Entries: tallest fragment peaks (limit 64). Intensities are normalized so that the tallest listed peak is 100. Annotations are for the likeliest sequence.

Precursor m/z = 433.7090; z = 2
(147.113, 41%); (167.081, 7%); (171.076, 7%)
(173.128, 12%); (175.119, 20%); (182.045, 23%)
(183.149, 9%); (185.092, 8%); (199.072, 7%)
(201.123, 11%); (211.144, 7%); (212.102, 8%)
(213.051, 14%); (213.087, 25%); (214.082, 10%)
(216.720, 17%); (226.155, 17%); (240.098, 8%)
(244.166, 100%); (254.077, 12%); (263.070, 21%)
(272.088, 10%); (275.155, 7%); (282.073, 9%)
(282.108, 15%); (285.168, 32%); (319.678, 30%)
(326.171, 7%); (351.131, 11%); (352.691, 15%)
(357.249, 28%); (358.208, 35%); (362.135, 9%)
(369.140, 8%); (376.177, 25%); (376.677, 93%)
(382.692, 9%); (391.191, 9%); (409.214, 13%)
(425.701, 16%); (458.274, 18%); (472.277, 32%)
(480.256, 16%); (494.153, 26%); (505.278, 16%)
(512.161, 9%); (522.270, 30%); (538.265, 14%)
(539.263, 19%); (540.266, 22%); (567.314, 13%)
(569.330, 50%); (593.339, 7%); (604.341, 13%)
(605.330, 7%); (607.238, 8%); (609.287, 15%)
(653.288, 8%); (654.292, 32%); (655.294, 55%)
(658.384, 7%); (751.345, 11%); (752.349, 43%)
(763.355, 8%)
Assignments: 147.11 -> y1, 358.21 -> y3, 505.28 -> y4, 604.34 -> y5, 263.07 -> b2, 362.14 -> b3, 199.07 -> b2-CH4SO
Candidates:
  DM(+15.99)VFPNK (0.85)
Modified residues: oxidation on M2
Bond coverage: 4 of 6
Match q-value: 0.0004
Protein: Telomeric repeat-binding factor 2 (TERF2, A0AAA9SI19)
Taxon: Bos taurus

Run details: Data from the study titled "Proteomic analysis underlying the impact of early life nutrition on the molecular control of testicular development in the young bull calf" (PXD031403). The origin of the sample is Bos taurus. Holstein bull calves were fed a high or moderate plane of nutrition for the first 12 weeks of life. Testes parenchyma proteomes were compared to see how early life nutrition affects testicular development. Sample conditions: material: testes parenchyma. Proteolysis: trypsin. Instrument: Q Exactive, HCD.